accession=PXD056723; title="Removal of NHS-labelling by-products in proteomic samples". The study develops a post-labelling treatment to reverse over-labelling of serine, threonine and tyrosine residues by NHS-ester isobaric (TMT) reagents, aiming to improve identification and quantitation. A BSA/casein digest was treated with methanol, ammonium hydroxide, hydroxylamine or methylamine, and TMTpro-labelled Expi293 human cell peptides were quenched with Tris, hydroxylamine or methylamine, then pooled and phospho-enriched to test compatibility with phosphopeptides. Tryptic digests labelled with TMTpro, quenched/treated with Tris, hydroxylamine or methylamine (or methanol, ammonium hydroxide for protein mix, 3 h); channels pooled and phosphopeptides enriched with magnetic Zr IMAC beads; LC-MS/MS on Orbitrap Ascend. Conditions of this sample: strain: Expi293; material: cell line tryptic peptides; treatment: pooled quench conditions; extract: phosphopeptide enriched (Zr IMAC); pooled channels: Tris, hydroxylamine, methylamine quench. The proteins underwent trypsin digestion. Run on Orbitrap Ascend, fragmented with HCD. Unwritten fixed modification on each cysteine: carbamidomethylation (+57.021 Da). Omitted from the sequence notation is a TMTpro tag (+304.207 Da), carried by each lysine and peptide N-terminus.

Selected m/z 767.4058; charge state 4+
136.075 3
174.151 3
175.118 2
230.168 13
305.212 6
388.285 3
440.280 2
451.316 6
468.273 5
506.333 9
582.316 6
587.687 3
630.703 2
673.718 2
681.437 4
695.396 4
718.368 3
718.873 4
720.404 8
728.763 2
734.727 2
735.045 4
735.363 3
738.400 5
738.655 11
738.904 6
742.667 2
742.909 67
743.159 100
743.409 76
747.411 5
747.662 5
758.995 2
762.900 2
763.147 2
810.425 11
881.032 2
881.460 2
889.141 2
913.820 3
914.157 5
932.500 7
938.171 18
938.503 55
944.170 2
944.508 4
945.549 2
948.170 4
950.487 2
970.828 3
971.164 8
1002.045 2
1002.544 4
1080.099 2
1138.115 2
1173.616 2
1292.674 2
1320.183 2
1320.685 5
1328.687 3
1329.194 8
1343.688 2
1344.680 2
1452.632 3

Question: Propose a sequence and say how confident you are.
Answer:
1. YNLDAS[Phospho]EEEDSNKKK | 99%

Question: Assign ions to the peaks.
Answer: 136.075 (immonium Y), 305.212 (whole tag), 440.280 (a1), 451.316 (y1), 468.273 (b1), 506.333 (y5(3+)), 582.316 (b2), 587.687 (y7(3+)), 630.703 (y8(3+)), 673.718 (y9(3+)), 695.396 (b3), 742.909 (precursor-H3PO4(4+)), 743.159 (precursor-H3PO4(4+) iso1), 743.409 (precursor-H3PO4(4+) iso2), 758.995 (y5(2+)), 762.900 (precursor-H2O(4+)), 763.147 (precursor-NH3(4+)), 810.425 (b4), 881.032 (y7(2+)), 881.460 (b5), 945.549 (y8(2+)), 950.487 (b6-H3PO4), 1080.099 (y11-H3PO4(2+)), 1452.632 (b10-H3PO4)